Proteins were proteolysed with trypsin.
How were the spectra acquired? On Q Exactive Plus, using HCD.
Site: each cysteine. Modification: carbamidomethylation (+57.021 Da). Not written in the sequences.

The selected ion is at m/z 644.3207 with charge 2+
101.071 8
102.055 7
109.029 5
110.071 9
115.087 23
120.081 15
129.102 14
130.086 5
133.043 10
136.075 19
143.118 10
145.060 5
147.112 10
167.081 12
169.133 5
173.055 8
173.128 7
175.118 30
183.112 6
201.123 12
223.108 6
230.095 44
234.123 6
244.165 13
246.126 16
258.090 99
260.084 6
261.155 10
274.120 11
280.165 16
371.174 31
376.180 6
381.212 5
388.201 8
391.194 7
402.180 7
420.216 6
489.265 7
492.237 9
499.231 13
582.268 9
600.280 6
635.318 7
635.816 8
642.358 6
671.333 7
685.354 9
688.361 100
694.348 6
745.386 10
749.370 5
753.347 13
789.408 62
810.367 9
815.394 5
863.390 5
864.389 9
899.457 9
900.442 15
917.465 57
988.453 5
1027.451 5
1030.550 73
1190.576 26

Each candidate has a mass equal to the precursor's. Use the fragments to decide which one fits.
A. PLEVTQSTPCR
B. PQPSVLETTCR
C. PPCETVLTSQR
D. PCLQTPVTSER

Answer: D (PCLQTPVTSER).

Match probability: 99%
Ions assigned: y1 +R 175.118; y3 +SE 391.194; y4 +T 492.237; y6 +PV 688.361; y7 +T 789.408; y8 +Q 917.465; y9 +L 1030.550; y10 +C 1190.576; b2 +PC 258.090; b3 +L 371.174; b4 +Q 499.231; b5 +T 600.280; y6-NH3 671.333; y8-H2O 899.457; y8-NH3 900.442; b5-H2O 582.268; a2 230.095; precursor-H2O++ 635.318; internal-VT-CO 173.128; internal-VT-H2O 183.112; internal-VT 201.123; internal-CL-CO 246.126; internal-CL 274.120; internal-CLQ 402.180; Q immonium 101.071; E immonium 102.055; C(cam) immonium 133.043; precursor-H2O++ isotope 635.816